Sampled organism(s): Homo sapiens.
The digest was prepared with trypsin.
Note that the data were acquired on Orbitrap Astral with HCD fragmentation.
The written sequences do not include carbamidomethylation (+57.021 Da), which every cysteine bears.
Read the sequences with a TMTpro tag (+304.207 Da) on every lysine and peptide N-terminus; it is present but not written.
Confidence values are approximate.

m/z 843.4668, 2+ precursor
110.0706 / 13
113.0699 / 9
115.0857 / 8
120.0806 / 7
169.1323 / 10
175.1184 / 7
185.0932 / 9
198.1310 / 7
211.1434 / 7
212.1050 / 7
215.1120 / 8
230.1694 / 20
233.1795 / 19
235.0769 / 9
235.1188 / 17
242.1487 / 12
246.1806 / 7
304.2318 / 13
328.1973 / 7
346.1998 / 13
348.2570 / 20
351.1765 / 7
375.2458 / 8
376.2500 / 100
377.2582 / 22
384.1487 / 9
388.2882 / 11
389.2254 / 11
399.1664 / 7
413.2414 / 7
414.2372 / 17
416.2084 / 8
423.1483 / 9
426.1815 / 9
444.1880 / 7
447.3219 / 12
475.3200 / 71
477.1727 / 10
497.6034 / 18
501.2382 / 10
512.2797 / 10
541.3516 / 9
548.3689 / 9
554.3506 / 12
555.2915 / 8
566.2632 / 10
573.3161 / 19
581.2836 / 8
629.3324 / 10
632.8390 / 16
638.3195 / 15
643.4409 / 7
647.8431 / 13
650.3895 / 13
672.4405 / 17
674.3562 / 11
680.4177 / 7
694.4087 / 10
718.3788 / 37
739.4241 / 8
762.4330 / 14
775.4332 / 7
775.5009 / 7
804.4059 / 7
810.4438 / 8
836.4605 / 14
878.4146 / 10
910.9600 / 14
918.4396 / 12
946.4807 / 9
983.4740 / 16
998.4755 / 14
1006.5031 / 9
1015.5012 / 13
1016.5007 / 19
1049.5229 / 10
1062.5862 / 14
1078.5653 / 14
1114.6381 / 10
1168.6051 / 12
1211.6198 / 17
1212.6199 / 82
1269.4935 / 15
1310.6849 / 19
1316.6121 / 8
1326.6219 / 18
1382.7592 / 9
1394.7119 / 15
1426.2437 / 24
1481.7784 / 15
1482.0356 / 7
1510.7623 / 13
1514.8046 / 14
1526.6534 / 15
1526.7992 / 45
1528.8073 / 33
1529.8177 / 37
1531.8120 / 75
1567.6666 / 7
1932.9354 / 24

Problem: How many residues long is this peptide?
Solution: It has 14 residues.

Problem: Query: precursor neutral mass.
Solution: Result 1684.919 Da; calc: (m/z − 1.00728) × 2.

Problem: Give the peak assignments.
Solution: y1+ (175.1184); y8+ (804.4059); y9+ (918.4396); y10+ (1015.5012); y12+ (1211.6198); y13+ (1310.6849); b1+ (376.2500); b2+ (475.3200); b8+ (1114.6381); y2-NH3+ (215.1120); y6-NH3+ (555.2915); y10-NH3+ (998.4755); a1+ (348.2570); a2+ (447.3219); int. PNMT (444.1880)

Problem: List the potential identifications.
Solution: AVPVPNMTPSGVGR (secure, 99%)

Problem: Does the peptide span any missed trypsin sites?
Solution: No site was missed.